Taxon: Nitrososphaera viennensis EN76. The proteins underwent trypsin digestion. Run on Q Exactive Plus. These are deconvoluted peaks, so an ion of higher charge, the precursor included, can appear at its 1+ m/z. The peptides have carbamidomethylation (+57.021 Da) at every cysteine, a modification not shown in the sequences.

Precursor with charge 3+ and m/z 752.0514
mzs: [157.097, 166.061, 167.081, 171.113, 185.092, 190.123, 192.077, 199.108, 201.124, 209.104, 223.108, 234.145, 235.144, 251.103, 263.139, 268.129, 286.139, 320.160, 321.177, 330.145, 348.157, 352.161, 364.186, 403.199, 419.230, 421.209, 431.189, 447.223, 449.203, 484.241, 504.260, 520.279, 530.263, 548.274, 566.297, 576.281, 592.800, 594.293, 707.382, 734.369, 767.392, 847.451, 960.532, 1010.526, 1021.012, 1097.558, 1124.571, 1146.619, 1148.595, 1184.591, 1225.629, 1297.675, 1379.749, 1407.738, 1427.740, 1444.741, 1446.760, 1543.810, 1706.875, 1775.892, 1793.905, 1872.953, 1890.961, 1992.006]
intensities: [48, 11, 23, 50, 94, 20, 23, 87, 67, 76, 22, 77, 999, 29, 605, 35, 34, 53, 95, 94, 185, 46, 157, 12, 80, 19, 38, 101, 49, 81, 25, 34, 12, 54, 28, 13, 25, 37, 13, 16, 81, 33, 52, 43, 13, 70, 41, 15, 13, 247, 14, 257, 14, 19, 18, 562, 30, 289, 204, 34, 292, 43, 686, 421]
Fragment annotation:
234.145	y2
321.177	y3
484.241	y4
767.392	y7
1010.526	y9
1097.558	y10
1184.591	y11
592.800	y11 2+
1297.675	y12
1444.741	y13
1543.810	y14
1706.875	y15
1793.905	y16
1890.961	y17
1992.006	y18
263.139	b2
364.186	b3
548.274	b5
1775.892	y16-H2O
1872.953	y17-H2O
530.263	b5-H2O
235.144	a2
520.279	a5
157.097	internal-PS-CO
167.081	internal-PS-H2O
171.113	internal-TP-CO
185.092	internal-PS
199.108	internal-TP
201.124	internal-VT
223.108	internal-SY-CO
251.103	internal-SY
268.129	internal-TPS-H2O
286.139	internal-TPS
330.145	internal-PSY-H2O
348.157	internal-PSY
447.223	internal-PSYV
449.203	internal-TPSY
594.293	internal-PSYVF
Putative peptide: YVTPSYVFLSSSRPSVYSSK
Conf.: 99%
Other possibilities: none
Formula: C104H156N24O32; Share of listed intensity explained: 90%; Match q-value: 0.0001; From protein: Putative chlorite dismutase (NVIE_029620, A0A060HQ41); Location: 109-128; Taxon: Nitrososphaera viennensis; Residues the ladder does not order: Y1-V2, S12-R13, P14-V16, S19-K20